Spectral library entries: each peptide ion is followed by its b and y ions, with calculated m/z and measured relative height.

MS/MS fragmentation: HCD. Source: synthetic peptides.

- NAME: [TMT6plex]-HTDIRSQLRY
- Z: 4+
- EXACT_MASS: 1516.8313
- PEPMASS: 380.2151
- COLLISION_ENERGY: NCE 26
ProductMz RA Annotation
182.081 30 y1
184.118 290 b1^2
234.642 40 b2^2
284.835 10 b5^3
292.156 120 b3^2
338.182 50 y2
348.698 10 b4^2
356.531 10 b7^3
367.229 390 b1
384.544 30 y9^3
411.733 80 y6^2
446.260 20 b9^3
451.266 80 y3
468.277 999 b2
470.264 10 b6^2
525.788 749 y8^2
534.293 30 b7^2
576.312 410 y9^2
579.325 30 y4
583.304 100 b3
590.835 20 b8^2
666.357 90 y5

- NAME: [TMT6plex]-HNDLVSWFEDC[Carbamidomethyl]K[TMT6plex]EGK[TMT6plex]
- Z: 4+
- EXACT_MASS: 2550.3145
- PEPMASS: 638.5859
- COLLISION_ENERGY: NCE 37
ProductMz RA Annotation
241.140 40 b2^2
298.653 999 b3^2
355.195 250 b4^2
367.229 70 b1
376.276 140 y1
404.729 50 b5^2
433.297 130 y2
448.245 110 b6^2
460.302 70 y4^2
481.272 30 b2
540.318 360 y5^2
562.340 100 y3
596.299 579 b3
597.831 330 y6^2
662.353 539 y7^2
709.383 420 b4
735.887 729 y8^2
808.451 170 b5
828.926 240 y9^2
872.442 569 y10^2
895.484 140 b6
921.977 80 y11^2
1081.563 20 b7
1194.655 10 y6

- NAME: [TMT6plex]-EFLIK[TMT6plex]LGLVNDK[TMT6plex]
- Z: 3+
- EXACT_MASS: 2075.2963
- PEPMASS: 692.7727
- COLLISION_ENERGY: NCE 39
ProductMz RA Annotation
359.213 509 b1
376.276 999 y1
491.303 150 y2
506.281 569 b2
545.357 380 b5^2
601.899 170 b6^2
605.346 410 y3
619.365 689 b3
630.410 430 b7^2
686.952 220 b8^2
704.414 370 y4
729.476 90 y9^2
732.449 420 b4
736.486 90 b9^2
786.018 70 y10^2
793.508 60 b10^2
817.498 90 y5
851.021 150 b11^2
859.553 70 y11^2
874.520 420 y6
987.604 270 y7
1089.707 70 b5
1202.791 30 b6
1259.813 30 b7
1344.861 60 y8
1372.897 30 b8
1471.965 20 b9

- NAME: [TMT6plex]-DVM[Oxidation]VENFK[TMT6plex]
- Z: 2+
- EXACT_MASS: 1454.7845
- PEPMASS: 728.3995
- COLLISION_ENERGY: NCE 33
ProductMz RA Annotation
345.197 999 b1
376.276 470 y1
444.266 529 b2
523.344 230 y2
591.301 180 b3
637.387 420 y3
690.369 100 b4
766.430 330 y4
819.412 70 b5
865.498 180 y5
933.455 50 b6
1012.534 50 y6
1080.523 40 b7
1111.602 40 y7

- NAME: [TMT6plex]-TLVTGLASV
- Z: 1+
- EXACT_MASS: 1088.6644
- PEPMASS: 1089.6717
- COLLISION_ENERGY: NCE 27
ProductMz RA Annotation
331.218 110 b1
444.302 350 b2
543.370 779 b3
547.309 30 y6
644.418 470 b4
646.377 20 y7
701.440 360 b5
759.461 20 y8
814.524 939 b6
885.561 999 b7
972.593 430 b8

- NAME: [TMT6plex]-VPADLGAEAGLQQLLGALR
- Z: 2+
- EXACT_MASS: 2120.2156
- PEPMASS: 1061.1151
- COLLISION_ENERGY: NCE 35
ProductMz RA Annotation
175.119 90 y1
288.203 20 y2
329.239 909 b1
359.240 10 y3
416.262 70 y4
426.291 20 b2
497.328 30 b3
529.346 40 y5
612.355 310 b4
642.430 30 y6
770.488 30 y7
782.461 40 b6
853.498 40 b7
896.999 70 y18^2
898.547 50 y8
982.541 70 b8
1011.631 30 y9
1053.578 50 b9
1068.652 110 y10
1110.599 40 b10
1139.690 220 y11
1223.683 50 b11
1268.732 110 y12
1339.769 60 y13
1351.742 20 b12
1396.791 210 y14
1479.800 20 b13
1509.875 410 y15
1592.885 20 b14
1624.902 70 y16
1695.939 40 y17
1705.969 20 b15
1792.992 999 y18
1947.111 20 b18

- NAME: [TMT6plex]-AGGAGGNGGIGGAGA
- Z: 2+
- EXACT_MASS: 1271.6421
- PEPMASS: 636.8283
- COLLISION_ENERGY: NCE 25
ProductMz RA Annotation
147.076 213 y2
218.114 191 y3
275.135 157 y4
301.207 34 b1
332.156 572 y5
445.241 90 y6
486.287 112 b4
502.262 67 y7
543.309 45 b5
559.283 67 y8
600.330 67 b6
714.373 224 b7
771.395 168 b8
828.416 999 b9
941.500 909 b10
998.522 337 b11
1055.543 236 b12
1126.580 45 b13

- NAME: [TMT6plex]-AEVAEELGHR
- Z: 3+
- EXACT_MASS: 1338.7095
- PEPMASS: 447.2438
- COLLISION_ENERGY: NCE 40
ProductMz RA Annotation
156.593 40 y2^2
175.119 619 y1
185.103 50 y3^2
241.645 20 y4^2
301.207 270 b1
312.178 100 y2
369.199 460 y3
430.250 999 b2
482.283 260 y4
529.318 579 b3
600.355 340 b4
611.326 130 y5
729.398 190 b5
740.369 60 y6
811.406 20 y7
858.441 40 b6

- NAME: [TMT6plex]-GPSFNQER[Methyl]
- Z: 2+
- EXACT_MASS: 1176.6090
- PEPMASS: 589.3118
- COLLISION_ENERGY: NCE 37
ProductMz RA Annotation
189.135 999 y1
287.192 430 b1
318.177 70 y2
354.177 20 y5^2
384.244 20 b2
446.236 80 y3
471.276 380 b3
560.279 50 y4
618.345 360 b4
707.347 60 y5
732.388 420 b5
794.379 70 y6
860.446 200 b6
891.432 270 y7
989.489 330 b7